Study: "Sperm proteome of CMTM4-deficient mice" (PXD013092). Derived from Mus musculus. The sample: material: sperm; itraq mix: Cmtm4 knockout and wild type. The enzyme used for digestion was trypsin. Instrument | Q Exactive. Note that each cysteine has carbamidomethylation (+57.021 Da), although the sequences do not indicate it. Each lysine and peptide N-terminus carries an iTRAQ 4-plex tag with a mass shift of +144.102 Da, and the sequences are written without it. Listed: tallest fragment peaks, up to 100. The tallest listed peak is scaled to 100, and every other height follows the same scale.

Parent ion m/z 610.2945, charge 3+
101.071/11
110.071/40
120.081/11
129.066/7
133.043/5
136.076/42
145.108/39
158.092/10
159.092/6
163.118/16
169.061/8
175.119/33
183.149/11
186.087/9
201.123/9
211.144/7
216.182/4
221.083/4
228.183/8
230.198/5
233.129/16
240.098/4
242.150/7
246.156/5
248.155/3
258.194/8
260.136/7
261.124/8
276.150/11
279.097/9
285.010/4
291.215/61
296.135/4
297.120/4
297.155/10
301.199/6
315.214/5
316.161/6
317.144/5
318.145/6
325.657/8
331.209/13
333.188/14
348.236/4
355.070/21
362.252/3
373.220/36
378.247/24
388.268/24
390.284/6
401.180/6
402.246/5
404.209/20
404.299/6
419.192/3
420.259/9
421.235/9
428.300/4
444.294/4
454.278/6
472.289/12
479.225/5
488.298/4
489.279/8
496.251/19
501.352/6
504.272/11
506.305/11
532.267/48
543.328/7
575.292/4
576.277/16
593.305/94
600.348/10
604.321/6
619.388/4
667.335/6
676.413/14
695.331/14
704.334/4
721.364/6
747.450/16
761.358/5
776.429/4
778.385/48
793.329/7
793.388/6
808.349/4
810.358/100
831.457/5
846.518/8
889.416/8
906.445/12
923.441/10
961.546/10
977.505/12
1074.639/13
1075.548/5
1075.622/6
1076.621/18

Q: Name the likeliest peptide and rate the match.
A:
1. MQQYDLQGQPYGTR (99%)

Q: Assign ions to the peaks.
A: 101.071 = immonium Q | 136.076 = immonium Y | 145.108 = tag ion | 158.092 = y1-17 | 175.119 = y1 | 186.087 = QG internal | 233.129 = PY-28 internal | 242.150 = LQ internal | 248.155 = a1 | 261.124 = PY internal | 276.150 = b1 | 279.097 = YD internal | 297.155 = y5^2 | 316.161 = y3-17 | 318.145 = PYG internal | 333.188 = y3 | 404.209 = b2 | 419.192 = PYGT internal | 479.225 = y4-17 | 496.251 = y4 | 504.272 = a3 | 532.267 = b3 | 575.292 = y5-18 | 576.277 = y5-17 | 593.305 = y5 | 667.335 = a4 | 695.331 = b4 | 704.334 = y6-17 | 721.364 = y6 | 761.358 = y7-17 | 778.385 = y7 | 793.329 = b5-17 | 810.358 = b5 | 889.416 = y8-17 | 906.445 = y8 | 923.441 = b6

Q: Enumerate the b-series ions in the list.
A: b1, b2, b3, b4, b5 and b6.

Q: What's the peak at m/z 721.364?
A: m/z 721.364, ion y6, the last 6 residues (QPYGTR), charge 1+.

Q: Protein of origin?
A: BOS complex subunit NCLN (Ncln, Q8VCM8), residues 51 to 64.